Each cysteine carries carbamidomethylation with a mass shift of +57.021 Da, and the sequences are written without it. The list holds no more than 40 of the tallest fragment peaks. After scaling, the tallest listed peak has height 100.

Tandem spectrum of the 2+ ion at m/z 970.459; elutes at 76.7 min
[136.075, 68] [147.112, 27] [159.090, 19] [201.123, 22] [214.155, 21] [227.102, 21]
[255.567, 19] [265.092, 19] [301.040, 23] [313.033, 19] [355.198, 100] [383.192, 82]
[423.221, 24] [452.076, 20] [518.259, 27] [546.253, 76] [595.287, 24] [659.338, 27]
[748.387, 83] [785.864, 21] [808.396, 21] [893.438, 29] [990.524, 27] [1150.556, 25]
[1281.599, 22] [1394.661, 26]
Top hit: [-17.0265]-QGTLYLMCGGKPEVFEK
Probability correct: 0.90
Not ruled out: n/a
Calculated mass: 1938.9220 Da
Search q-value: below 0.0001
From protein: Putative 3-hydroxyisobutyrate dehydrogenase (NITMOv2_2331, A0A0K2GCR0)
Position in protein: 135-151
Protein's organism: Nitrospira moscoviensis
Measured neutral mass: 1938.903 Da
Stretches of unproven order: Q1-L4, G9-K11, P12-V14, F15-E16
Fragment matches:
136.075  Y immonium
147.112  y1
227.102  int(PE)
355.198  a4
383.192  b4
423.221  y3
518.259  a5
546.253  b5
659.338  b6
748.387  y6
990.524  y9
1150.556  y10
1281.599  y11

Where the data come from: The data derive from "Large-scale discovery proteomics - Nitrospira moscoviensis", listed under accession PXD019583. Sample origin: Nitrospira moscoviensis. Conditions of this sample: run type: fraction series; strain: M-1; genome: NZ_CP011801.1; material: cells; medium: NOB mineral salts medium with nitrite; setting: membrane bioreactor, steady state; extract: soluble protein fraction, high pH reversed-phase fractionated; fraction: high pH fraction 6. The digest was prepared with trypsin. Which instrument? Q Exactive.